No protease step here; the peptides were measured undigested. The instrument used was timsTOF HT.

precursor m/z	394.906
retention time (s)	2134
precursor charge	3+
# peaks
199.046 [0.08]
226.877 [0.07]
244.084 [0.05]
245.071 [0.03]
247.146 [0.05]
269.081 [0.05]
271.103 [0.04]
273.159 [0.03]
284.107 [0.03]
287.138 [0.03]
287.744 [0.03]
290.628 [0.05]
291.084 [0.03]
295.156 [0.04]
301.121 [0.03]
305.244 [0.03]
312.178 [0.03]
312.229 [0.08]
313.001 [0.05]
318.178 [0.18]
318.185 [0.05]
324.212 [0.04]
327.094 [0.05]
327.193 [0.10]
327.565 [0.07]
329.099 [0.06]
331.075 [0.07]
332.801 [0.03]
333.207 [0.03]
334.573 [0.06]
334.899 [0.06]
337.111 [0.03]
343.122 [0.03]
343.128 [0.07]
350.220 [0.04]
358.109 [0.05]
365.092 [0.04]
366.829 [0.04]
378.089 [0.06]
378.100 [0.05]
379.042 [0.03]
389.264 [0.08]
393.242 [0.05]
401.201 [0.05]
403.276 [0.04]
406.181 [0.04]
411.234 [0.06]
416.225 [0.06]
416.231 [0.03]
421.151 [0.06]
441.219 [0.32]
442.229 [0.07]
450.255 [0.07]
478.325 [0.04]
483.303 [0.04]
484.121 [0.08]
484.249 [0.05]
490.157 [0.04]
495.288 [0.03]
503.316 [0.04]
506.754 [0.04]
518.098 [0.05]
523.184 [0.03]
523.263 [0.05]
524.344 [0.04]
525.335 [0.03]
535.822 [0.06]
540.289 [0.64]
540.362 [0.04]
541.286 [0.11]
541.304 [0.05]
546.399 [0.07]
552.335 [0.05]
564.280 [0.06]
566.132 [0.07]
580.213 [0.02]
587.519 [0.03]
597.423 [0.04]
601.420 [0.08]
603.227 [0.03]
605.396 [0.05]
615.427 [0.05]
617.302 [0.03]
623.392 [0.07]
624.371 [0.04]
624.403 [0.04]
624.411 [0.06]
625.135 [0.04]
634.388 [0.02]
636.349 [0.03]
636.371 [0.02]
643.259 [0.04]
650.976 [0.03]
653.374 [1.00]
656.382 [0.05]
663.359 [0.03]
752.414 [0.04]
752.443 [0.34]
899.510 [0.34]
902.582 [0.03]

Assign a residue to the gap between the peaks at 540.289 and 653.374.
Measured gap 113.085 versus residue mass 113.084: a match to leucine or isoleucine (L/I).

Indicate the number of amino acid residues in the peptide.
10 residues in total.

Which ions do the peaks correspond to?
441.219 is y3, 540.289 is y4, 653.374 is y5, 327.193 is y5++, 752.443 is y6, 899.510 is y7, 450.255 is y7++, 287.138 is y2-NH3, 523.263 is y4-NH3, 636.349 is y5-NH3, 318.185 is y5-H2O++, 247.146 is int(FV), 312.229 is int(VLV), 350.220 is int(LVH)

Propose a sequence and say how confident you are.
- LGLFVLVHRE, probability 0.99

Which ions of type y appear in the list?
y3, y4, y5, y6 and y7.

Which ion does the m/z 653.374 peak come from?
m/z 653.374 is identified as y5, representing the last 5 residues (LVHRE), charge 1+.